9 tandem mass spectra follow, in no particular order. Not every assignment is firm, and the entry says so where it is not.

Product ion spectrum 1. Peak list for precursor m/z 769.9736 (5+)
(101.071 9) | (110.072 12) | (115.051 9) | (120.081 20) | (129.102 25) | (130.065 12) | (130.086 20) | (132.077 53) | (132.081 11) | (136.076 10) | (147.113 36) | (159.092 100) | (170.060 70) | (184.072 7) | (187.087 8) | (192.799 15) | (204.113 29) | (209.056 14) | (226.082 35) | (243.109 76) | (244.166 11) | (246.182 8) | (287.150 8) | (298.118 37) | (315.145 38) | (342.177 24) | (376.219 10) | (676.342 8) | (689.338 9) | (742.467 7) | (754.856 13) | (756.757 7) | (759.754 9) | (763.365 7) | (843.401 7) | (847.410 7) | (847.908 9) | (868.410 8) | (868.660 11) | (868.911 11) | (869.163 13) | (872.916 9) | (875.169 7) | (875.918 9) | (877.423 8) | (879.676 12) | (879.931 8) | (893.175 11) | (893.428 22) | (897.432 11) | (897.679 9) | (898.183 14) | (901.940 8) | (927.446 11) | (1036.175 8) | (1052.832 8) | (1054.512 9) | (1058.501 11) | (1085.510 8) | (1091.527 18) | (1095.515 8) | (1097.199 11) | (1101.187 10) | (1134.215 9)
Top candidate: SRLTVDKSRWQEGNVFSC(cam)SVMHEALHNHYTQK selected as M+1 (70%); or SRLTVDKSRWQEGN(deam)VFSC(cam)SVMHEALHNHYTQK (15%); or SRLTVDKSRWQ(deam)EGNVFSC(cam)SVMHEALHNHYTQK (5%)
Ions assigned for the leading candidate:
147.113  y(1)
376.219  y(3)
676.342  y(5)
927.446  y(7)
689.338  y(11) 2+
754.856  y(12) 2+
847.908  y(14) 2+
1058.501  y(26) 3+
129.102  y(1)-H2O
130.086  y(1)-NH3
1085.510  y(18)-H2O 2+
101.071  Q immonium
110.072  H immonium
120.081  F immonium
136.076  Y immonium
159.092  W immonium

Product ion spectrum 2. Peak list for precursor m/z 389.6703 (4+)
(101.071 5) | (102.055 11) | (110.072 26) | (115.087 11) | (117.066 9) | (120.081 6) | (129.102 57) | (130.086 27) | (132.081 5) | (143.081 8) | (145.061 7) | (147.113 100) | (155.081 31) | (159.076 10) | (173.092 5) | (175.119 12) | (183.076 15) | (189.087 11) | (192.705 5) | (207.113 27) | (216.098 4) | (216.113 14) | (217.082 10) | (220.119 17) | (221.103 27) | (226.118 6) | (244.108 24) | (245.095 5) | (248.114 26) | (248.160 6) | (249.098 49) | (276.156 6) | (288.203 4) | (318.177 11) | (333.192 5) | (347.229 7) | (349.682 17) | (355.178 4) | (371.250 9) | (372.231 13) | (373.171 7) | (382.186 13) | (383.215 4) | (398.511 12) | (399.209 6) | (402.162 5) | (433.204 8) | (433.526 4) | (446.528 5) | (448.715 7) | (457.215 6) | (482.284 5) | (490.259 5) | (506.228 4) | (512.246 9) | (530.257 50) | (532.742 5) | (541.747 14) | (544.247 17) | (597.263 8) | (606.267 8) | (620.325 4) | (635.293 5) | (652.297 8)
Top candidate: EAGSEADHEGTHSTK (99%)
Modifications: none
Precursor error: -1.6 ppm
Order taken from the database: E1-G3, H8-S13
Ions assigned:
147.113  y(1)
248.160  y(2)
448.715  y(8) 2+
506.228  y(9) 2+
541.747  y(10) 2+
606.267  y(11) 2+
433.526  y(12) 3+
129.102  y(1)-H2O
130.086  y(1)-NH3
532.742  y(10)-H2O 2+
597.263  y(11)-H2O 2+
183.076  b(2)-H2O
102.055  a(1)
173.092  a(2)
216.098  int AGS
110.072  H immonium

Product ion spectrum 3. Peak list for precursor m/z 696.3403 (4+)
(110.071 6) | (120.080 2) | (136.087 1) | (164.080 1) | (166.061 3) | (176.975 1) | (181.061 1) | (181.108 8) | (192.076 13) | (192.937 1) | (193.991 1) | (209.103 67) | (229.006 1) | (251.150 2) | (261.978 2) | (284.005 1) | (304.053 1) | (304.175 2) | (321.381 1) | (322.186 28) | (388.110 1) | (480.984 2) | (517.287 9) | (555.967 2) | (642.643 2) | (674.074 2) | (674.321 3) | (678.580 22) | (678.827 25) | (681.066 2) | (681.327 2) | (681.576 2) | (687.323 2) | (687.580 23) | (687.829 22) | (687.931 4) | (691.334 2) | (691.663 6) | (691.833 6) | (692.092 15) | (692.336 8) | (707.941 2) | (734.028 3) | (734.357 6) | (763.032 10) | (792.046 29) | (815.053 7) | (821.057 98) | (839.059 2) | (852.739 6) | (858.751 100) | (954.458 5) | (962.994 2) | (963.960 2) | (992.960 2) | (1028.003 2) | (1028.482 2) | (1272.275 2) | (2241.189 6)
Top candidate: AHLSSSQFSSGSQSSRDVTSSSRQIR (90%)
Modifications: none
Precursor error: -2.5 ppm
Order taken from the database: F8-D17, V18-R26
Ions assigned:
517.287  y(9) 2+
691.334  y(19) 3+
734.028  y(20) 3+
763.032  y(21) 3+
792.046  y(22) 3+
821.057  y(23) 3+
858.751  y(24) 3+
678.580  y(25) 4+
209.103  b(2)
322.186  b(3)
954.458  y(18)-NH3 2+
1028.003  y(19)-NH3 2+
304.175  b(3)-H2O
181.108  a(2)
691.833  p-H2O 4+
692.092  p-NH3 4+
251.150  int HL
110.071  H immonium
120.080  F immonium
678.827  y(25) 4+ 13C
734.357  y(20) 3+ 13C

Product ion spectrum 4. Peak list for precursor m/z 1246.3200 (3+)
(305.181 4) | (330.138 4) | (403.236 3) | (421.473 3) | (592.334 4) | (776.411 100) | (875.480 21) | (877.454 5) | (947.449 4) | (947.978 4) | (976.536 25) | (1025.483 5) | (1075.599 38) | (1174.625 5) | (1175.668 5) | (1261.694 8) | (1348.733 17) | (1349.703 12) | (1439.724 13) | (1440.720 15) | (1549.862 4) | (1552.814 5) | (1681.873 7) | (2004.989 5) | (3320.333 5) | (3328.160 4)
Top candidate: NSGALTSGVHTFPAVLQSSGLYSLSSVVTVPSSSLGTK selected as M+1 (85%); or something else (15%)
Modifications: none
Order taken from the database: N1-A4, L5-T11, F12-V15, Q17-L24, S26-V27, P31-S32, S33-L35, G36-K38
Ions assigned:
305.181  y(3)
592.334  y(6)
776.411  y(8)
875.480  y(9)
976.536  y(10)
1075.599  y(11)
1261.694  y(13)
1348.733  y(14)
330.138  b(4)
1025.483  b(11)
1439.724  b(15)
1552.814  b(16)
947.978  b(20)-NH3 2+
1440.720  b(15) 13C

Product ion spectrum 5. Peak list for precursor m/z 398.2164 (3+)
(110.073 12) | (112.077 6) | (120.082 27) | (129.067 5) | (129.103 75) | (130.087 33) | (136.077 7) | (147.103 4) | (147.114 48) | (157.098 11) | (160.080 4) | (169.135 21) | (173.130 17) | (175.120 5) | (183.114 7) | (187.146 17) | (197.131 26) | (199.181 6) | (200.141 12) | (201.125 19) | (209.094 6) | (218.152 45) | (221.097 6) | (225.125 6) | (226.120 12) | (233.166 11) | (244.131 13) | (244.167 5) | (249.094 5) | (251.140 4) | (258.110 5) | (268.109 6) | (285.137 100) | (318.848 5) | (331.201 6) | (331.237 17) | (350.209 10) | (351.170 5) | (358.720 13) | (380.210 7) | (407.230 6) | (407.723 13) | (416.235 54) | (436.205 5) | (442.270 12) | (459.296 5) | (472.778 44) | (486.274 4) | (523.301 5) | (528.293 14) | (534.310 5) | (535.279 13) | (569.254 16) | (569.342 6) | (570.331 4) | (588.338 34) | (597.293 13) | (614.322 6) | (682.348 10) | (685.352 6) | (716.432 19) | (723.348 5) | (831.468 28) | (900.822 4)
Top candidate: M(ox)TLDKEQIAK (99%)
Modifications: oxidation on M1
Precursor error: +8.7 ppm
Order taken from the database: none
Ions assigned:
147.114  y(1)
218.152  y(2)
331.237  y(3)
459.296  y(4)
588.338  y(5)
716.432  y(6)
358.720  y(6) 2+
831.468  y(7)
416.235  y(7) 2+
472.778  y(8) 2+
523.301  y(9) 2+
249.094  b(2)
129.103  y(1)-H2O
130.087  y(1)-NH3
200.141  y(2)-H2O
201.125  y(2)-NH3
442.270  y(4)-NH3
570.331  y(5)-H2O
350.209  y(6)-NH3 2+
407.230  y(7)-H2O 2+
407.723  y(7)-NH3 2+
221.097  a(2)
244.131  int DK
258.110  int EQ

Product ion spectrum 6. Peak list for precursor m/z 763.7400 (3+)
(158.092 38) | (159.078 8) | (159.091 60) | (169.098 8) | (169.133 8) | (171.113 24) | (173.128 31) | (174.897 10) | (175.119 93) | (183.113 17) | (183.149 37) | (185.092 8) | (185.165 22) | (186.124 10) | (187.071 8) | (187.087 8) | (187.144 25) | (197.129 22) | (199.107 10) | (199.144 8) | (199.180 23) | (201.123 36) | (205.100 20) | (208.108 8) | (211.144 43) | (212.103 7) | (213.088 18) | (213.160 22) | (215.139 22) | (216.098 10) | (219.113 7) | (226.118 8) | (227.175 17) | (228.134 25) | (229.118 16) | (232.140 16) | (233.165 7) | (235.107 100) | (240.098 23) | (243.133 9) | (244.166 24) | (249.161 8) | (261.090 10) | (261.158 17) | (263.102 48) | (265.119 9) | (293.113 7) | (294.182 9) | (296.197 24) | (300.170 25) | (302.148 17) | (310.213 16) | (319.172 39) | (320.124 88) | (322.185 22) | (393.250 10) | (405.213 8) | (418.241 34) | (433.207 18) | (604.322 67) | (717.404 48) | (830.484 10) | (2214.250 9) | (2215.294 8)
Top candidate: DFGLVQPLVTMEQLLWVSGR selected as M+1 (80%); or something else (20%)
Ions assigned:
175.119  y(1)
232.140  y(2)
319.172  y(3)
418.241  y(4)
604.322  y(5)
717.404  y(6)
830.484  y(7)
263.102  b(2)
320.124  b(3)
433.207  b(4)
158.092  y(1)-NH3
302.148  y(3)-NH3
235.107  a(2)
405.213  a(4)
171.113  int GL
173.128  int VT-CO
183.113  int VT-H2O
183.149  int PL-CO
185.165  int LV-CO
199.180  int LL-CO
201.123  int VT
211.144  int PL
213.160  int LV
226.118  int QP
227.175  int LL
228.134  int VQ
261.090  int ME
300.170  int LW
310.213  int PLV
159.091  W immonium

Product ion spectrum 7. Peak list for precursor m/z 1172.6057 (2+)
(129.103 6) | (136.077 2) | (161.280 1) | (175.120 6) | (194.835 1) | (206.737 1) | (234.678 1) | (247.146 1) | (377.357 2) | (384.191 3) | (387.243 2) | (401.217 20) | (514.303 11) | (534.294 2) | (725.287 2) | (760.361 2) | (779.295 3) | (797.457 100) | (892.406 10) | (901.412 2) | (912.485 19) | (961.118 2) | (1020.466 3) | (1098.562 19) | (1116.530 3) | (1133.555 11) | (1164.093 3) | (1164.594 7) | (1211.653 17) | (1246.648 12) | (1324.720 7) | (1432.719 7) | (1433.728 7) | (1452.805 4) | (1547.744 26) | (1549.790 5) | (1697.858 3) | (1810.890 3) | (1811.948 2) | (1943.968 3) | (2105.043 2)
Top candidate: KIYENEDQLLWDPSVLPER (99%)
Modifications: none
Precursor error: +9.5 ppm
Order taken from the database: K1-E4, N5-D7, P13-V15, P17-E18
Ions assigned:
175.120  y(1)
401.217  y(3)
514.303  y(4)
797.457  y(7)
912.485  y(8)
1098.562  y(9)
1211.653  y(10)
1324.720  y(11)
1452.805  y(12)
1810.890  y(15)
534.294  b(4)
892.406  b(7)
1020.466  b(8)
1133.555  b(9)
1246.648  b(10)
1432.719  b(11)
1547.744  b(12)
1943.968  b(16)
384.191  y(3)-NH3
1549.790  y(13)-H2O
387.243  b(3)-H2O
760.361  b(6)-NH3
1116.530  b(9)-NH3
1164.093  p-NH3 2+
136.077  Y immonium
1164.594  p-NH3 2+ 13C
1433.728  b(11) 13C

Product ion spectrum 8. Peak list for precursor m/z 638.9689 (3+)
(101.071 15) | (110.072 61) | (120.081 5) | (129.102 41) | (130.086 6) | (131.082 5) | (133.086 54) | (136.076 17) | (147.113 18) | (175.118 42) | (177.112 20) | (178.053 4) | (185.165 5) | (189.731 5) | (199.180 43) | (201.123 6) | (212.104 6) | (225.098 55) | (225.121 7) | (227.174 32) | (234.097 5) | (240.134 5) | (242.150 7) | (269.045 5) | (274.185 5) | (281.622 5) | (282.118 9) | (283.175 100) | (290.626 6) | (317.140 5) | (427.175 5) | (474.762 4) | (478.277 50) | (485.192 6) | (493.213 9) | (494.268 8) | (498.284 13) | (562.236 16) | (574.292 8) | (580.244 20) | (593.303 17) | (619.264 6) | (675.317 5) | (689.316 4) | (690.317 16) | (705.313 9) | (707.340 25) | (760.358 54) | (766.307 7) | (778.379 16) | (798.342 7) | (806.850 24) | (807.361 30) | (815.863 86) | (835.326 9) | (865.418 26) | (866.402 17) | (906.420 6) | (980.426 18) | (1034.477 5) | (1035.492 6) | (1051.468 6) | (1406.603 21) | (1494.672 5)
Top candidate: (carb)-LKHSGPNSADSANDGFVR (90%)
Modifications: carbamylation on the N-terminus
Precursor error: -6.8 ppm
Order taken from the database: L1-K2, H3-S4, P6-S8
Ions assigned:
175.118  y(1)
274.185  y(2)
478.277  y(4)
593.303  y(5)
707.340  y(6)
778.379  y(7)
865.418  y(8)
980.426  y(9)
1051.468  y(10)
675.317  y(13) 2+
1406.603  y(14)
815.863  y(16) 2+
1494.672  b(15)
690.317  y(6)-NH3
806.850  y(16)-H2O 2+
807.361  y(16)-NH3 2+
129.102  a(1)
212.104  int PN
225.098  int HS
282.118  int HSG
110.072  H immonium
120.081  F immonium

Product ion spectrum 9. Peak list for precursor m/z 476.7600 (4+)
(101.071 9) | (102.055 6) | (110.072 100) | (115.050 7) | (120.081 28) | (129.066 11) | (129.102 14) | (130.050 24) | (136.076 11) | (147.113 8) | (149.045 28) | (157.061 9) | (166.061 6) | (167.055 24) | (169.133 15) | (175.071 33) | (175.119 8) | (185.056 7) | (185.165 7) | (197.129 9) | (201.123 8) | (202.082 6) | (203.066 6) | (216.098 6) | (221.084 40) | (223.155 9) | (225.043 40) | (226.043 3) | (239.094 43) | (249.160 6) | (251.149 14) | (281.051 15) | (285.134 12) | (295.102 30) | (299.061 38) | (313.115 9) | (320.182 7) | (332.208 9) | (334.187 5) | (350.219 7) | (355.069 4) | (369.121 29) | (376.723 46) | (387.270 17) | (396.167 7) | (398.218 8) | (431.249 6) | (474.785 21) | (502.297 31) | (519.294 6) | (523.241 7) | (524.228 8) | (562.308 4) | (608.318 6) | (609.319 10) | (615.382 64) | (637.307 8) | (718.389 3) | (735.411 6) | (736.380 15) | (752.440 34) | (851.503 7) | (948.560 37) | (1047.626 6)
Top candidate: DSQQFHLVPVHLDRVL selected as M+1 (90%)
Modifications: none
Order taken from the database: D1-S2, Q3-L7, R14-L16
Ions assigned:
387.270  y(3)
502.297  y(4)
615.382  y(5)
752.440  y(6)
376.723  y(6) 2+
851.503  y(7)
948.560  y(8)
474.785  y(8) 2+
1047.626  y(9)
203.066  b(2)
735.411  y(6)-NH3
185.056  b(2)-H2O
313.115  b(3)-H2O
175.071  a(2)
169.133  int VP-CO
197.129  int VP
216.098  int SQ
223.155  int HL-CO
251.149  int HL
285.134  int FH
334.187  int PVH
350.219  int HLV
398.218  int FHL
101.071  Q immonium
110.072  H immonium
120.081  F immonium

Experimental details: Derived from Homo sapiens. For these spectra the fragmentation method was HCD.